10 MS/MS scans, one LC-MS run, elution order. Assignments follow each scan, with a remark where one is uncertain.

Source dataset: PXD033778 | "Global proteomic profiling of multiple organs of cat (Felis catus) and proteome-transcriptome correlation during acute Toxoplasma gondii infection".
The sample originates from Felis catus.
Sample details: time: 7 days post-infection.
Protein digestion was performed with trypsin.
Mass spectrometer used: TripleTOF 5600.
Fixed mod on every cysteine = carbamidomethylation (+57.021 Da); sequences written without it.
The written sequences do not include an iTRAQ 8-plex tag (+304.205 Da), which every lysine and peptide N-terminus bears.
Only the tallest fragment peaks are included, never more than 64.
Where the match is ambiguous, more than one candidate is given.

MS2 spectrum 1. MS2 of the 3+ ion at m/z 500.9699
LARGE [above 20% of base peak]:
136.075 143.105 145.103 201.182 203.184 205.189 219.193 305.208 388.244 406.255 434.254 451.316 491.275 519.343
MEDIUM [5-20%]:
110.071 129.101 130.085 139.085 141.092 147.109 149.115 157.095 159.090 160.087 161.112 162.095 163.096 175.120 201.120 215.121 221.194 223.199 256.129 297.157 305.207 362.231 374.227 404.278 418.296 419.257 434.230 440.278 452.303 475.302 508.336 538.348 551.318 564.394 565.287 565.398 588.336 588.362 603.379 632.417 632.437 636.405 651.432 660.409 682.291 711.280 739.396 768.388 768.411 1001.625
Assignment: SLGRGAFGK
Reliability: uncertain, 60%
Lower-ranked matches: GLNGFGLSK (outside chance, 5%)
More than one sequence is compatible with the scan.
Fragment matches for the first candidate: b5 2+ 388.24, y1 451.32, y2 508.34

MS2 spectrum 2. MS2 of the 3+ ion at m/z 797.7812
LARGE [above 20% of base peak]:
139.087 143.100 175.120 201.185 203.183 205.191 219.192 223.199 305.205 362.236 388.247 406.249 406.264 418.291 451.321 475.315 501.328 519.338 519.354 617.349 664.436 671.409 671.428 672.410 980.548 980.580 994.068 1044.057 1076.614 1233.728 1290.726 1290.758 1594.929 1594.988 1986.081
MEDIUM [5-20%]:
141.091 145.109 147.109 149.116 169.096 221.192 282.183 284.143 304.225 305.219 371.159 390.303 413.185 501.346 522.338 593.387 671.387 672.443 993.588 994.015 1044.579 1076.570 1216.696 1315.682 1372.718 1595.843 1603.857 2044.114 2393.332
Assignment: TPALTPSGEPRPPDVGQVLR
Reliability: probable, 90%
Fragment matches: y1 175.12, int. PAL 282.18, int. PSGE 371.16, b1 406.26, a2 475.32, y11 2+ 617.35, y6 671.43, y9 980.55, b17-H2O 2+ 994.02, b18-NH3 2+ 1044.06, y11-NH3 1216.70, y11 1233.73, y15 1603.86, y19 1986.08

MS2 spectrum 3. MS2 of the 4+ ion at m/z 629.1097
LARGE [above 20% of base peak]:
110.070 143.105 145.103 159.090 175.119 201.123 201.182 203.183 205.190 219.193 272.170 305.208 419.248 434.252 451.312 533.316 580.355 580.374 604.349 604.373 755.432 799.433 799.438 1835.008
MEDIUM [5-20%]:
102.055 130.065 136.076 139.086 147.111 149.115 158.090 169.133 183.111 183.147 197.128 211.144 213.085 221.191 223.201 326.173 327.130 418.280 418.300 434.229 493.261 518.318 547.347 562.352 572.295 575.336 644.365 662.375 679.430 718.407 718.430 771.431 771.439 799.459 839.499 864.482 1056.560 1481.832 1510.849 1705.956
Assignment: EVAPLEAERPLPVEVEK
Reliability: secure, 99%
Fragment matches: imm. E 102.06, cleaved tag 305.21, b1 434.25, y1 451.31, b2 533.32, y2-H2O 562.35, y2 580.36, b3 604.35, y3 679.43, b11 2+ 755.43, y10-H2O 1481.83, b13 1705.96, b14 1835.01

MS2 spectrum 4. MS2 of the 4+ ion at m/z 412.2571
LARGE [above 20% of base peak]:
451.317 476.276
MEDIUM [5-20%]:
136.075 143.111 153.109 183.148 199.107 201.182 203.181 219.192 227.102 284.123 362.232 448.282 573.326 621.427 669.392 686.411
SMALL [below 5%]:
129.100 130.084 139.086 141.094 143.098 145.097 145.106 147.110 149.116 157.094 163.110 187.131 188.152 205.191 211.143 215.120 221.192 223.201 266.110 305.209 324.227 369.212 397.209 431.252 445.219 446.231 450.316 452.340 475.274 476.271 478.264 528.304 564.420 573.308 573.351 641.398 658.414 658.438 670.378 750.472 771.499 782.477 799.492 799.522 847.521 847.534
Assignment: GNPLLPEGLK
Reliability: secure, 99%
Fragment matches: int. PL-CO 183.15, int. PE-CO 199.11, int. PL 211.14, int. PE 227.10, int. PEG 284.12, int. PLL 324.23, b1 362.23, int. LPEG 397.21, a2 448.28, y1 451.32, b2 476.28, b3 573.33, y3 621.43, a4 658.41, b4-NH3 669.39, b4 686.41, y4 750.47, a5 771.50, b5-NH3 782.48, b5 799.49, y5 847.52

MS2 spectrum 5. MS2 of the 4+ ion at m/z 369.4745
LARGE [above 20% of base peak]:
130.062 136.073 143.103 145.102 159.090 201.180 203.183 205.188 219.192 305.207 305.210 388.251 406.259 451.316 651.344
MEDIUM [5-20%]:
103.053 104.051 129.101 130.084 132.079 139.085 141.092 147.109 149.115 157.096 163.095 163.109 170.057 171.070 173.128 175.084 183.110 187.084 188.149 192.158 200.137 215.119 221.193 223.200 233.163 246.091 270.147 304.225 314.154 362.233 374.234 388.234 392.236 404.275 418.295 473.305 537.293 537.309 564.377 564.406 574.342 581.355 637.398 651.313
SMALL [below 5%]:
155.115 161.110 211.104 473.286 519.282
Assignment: VSTVFWK
Reliability: uncertain, 60%
Lower-ranked matches: TMNIFLK (outside chance, 15%)
More than one sequence is compatible with the scan.
Fragment matches for the first candidate: imm. W 159.09, cleaved tag 305.21, b1 404.28, y1 451.32, b2-H2O 473.31, a3 564.38, b3-H2O 574.34, y2 637.40

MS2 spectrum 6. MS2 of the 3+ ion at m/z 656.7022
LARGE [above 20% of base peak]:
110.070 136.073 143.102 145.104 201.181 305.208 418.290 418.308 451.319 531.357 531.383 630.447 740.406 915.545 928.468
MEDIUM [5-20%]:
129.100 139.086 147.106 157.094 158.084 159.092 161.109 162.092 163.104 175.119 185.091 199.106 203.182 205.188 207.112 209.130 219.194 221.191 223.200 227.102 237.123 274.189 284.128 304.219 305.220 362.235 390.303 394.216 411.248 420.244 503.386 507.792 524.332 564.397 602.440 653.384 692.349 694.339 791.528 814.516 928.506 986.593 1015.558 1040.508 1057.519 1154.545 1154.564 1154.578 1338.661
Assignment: LLVPSPEGMSEIHVR
Reliability: secure, 99%
Fragment matches: imm. H 110.07, y1 175.12, y2 274.19, a1 390.30, y3-NH3 394.22, y3 411.25, b1 418.29, a2 503.39, y4 524.33, b2 531.38, b3 630.45, y5 653.38, y6 740.41, y8 928.47, y9 1057.52, y10 1154.56, y12 1338.66

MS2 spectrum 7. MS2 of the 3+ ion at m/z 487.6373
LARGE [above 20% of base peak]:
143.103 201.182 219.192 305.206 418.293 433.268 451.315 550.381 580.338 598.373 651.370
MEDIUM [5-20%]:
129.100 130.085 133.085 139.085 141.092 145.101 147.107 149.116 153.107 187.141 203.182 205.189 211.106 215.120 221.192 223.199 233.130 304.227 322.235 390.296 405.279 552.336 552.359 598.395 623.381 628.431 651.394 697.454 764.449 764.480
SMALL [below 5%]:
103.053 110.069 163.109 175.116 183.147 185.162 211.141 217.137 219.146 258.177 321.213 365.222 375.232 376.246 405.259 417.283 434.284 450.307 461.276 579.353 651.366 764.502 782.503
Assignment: QFAIVFK
Reliability: secure, 99%
Fragment matches: a1 405.28, b1 433.27, y1-NH3 434.28, y1 451.32, a2 552.34, b2 580.34, y2 598.40, a3 623.38, b3 651.37, y3 697.45, b4 764.45

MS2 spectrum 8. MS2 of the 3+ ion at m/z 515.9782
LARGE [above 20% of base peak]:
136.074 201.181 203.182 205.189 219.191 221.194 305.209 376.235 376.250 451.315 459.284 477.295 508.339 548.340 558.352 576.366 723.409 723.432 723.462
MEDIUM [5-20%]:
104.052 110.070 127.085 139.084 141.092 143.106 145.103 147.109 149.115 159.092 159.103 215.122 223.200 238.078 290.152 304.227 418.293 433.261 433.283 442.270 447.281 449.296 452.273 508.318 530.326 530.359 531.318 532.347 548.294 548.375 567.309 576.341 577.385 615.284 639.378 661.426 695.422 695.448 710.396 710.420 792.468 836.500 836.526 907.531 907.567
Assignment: ATVFLAMGK
Reliability: secure, 99%
Fragment matches: imm. M 104.05, b1 376.25, a2 449.30, y1 451.32, b2-H2O 459.28, b2 477.30, y2 508.34, a3 548.38, b3-H2O 558.35, b3 576.37, y3 639.38, y4 710.42, b4 723.43, b5 836.53, b6 907.57

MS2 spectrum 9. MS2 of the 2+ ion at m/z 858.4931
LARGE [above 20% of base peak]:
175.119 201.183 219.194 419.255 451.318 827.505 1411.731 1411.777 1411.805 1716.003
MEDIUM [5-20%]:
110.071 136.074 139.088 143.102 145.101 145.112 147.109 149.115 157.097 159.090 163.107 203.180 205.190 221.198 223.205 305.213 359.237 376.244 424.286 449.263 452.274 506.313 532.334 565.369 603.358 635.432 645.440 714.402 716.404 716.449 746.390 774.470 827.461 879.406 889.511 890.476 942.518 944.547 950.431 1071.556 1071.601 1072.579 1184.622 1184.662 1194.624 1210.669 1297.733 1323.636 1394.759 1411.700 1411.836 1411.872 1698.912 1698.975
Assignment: NLIEDIHAFAIR
Reliability: secure, 99%
Fragment matches: imm. H 110.07, y1 175.12, cleaved tag 305.21, y3 359.24, b1 419.26, y4 506.31, b2 532.33, y6 714.40, b4 774.47, b5 889.51, y8 942.52, y9 1071.56, y10 1184.66, b8 1210.67, y11 1297.73, b10-NH3 1411.73

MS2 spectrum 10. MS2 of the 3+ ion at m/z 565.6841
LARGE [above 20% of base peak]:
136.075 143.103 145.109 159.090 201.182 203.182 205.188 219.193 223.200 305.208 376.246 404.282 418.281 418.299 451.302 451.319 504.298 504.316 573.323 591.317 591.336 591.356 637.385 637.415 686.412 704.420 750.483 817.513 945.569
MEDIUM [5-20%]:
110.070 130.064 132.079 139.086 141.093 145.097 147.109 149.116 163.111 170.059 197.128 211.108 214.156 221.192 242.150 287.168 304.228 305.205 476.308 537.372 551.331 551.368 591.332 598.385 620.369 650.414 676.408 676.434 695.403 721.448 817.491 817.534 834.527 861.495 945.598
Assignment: AQSLLQLWK
Reliability: secure, 99%
Fragment matches: imm. W 159.09, int. LQ-CO 214.16, int. LQ 242.15, b1 376.25, y1 451.32, a2 476.31, b2 504.32, b3-H2O 573.32, b3 591.34, y2-NH3 620.37, y2 637.39, a4 676.43, b4-H2O 686.41, b4 704.42, y3 750.48, b5 817.51, b6 945.57